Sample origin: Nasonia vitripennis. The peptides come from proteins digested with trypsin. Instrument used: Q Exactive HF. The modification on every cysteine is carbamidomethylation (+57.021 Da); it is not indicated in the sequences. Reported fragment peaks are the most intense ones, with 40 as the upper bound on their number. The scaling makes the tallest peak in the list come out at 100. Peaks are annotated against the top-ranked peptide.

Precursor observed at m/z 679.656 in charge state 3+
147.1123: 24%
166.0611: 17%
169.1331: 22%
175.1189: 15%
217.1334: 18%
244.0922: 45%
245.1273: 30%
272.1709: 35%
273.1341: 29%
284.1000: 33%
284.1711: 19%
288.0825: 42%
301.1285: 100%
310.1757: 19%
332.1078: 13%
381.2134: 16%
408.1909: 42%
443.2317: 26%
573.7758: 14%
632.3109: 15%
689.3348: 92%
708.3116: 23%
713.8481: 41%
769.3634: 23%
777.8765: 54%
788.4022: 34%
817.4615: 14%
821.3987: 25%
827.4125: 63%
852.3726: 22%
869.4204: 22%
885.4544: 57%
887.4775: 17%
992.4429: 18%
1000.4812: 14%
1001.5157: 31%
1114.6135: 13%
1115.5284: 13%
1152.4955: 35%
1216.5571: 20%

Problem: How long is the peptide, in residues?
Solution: It contains 17 residues.

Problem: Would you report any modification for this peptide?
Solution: No modification to report.

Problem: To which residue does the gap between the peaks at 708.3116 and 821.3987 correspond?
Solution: Between the peaks lies a gap of 113.0871, matching leucine or isoleucine (L/I), for which the residue mass is 113.0841.

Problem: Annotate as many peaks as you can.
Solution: 147.1123 -> y1 +K, 284.1711 -> y2 +H, 632.3109 -> y5 +GYQ, 689.3348 -> y6 +G, 788.4022 -> y7 +V, 885.4544 -> y8 +P, 443.2317 -> y8^2+, 1000.4812 -> y9 +D, 1216.5571 -> y11 +TD, 301.1285 -> b2 +YH, 708.3116 -> b5 +PFY, 821.3987 -> b6 +I, 1152.4955 -> b9 +TDD, 217.1334 -> int(PF-28), 245.1273 -> int(PF), 332.1078 -> int(TDD), 408.1909 -> int(PFY)

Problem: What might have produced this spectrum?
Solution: YHPFYITDDPVGGYQHK
Chance of being right: 99%

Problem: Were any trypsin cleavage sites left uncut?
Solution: None present.

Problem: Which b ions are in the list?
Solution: b2, b5, b6 and b9.

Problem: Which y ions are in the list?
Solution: y1, y2, y5, y6, y7, y8, y9 and y11.